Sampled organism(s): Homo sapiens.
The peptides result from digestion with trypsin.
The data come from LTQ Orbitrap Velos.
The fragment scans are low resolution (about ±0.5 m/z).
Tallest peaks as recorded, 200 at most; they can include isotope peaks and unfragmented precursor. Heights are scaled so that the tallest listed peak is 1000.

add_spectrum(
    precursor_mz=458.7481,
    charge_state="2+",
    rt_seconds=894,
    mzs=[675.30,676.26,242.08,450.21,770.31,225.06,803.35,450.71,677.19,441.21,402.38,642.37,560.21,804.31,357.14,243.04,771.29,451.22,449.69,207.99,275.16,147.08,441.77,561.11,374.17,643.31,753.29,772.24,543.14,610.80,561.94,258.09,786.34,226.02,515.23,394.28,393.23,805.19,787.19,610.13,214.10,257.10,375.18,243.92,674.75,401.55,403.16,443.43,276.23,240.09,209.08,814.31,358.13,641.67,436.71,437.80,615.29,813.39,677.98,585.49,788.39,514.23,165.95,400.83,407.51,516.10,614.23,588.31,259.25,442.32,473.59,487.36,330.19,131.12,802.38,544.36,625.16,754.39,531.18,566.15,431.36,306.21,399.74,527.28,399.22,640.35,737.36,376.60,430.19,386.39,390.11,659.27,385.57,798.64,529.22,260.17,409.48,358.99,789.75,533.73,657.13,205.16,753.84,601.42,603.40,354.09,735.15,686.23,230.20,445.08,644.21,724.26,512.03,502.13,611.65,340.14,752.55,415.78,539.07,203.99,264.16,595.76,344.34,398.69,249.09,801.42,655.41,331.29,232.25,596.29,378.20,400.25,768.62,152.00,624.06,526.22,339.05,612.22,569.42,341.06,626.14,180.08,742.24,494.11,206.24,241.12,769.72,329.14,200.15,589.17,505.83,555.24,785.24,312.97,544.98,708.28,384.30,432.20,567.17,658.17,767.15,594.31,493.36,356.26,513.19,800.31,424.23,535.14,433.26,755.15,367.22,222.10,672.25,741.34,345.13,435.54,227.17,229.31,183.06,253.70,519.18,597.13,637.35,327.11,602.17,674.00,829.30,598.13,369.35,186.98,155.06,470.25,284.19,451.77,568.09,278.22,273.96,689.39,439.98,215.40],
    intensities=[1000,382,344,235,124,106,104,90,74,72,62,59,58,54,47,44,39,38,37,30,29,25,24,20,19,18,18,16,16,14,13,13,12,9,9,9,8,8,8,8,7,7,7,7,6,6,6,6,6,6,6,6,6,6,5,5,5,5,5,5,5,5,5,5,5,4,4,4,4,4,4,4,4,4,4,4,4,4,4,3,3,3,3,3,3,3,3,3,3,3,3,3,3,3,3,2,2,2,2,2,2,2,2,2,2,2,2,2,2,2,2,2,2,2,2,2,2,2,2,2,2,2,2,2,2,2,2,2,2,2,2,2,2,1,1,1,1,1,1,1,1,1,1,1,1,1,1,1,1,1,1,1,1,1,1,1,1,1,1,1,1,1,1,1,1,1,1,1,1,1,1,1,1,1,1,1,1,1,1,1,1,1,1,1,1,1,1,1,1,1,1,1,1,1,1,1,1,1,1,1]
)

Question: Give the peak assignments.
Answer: 675.30 is y5, 676.26 is y5 isotope, 242.08 is b2, 770.31 is b6, 225.06 is b2-NH3, 803.35 is y6, 450.71 is p-NH3 2+, 402.38 is y6 2+, 642.37 is b5, 560.21 is y4, 804.31 is y6 isotope, 771.29 is b6 isotope, 449.69 is p-H2O 2+, 275.16 is y2, 147.08 is y1, 561.11 is y4 isotope, 643.31 is b5 isotope

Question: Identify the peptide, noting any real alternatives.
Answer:
  IQDWVQK (prob. 0.99)

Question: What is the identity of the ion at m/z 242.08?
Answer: That's b2 at m/z 242.08, in other words the first 2 residues (IQ), charge 1+.

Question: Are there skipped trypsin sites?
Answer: No missed sites.

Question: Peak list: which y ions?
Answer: y1, y2, y4, y5 and y6.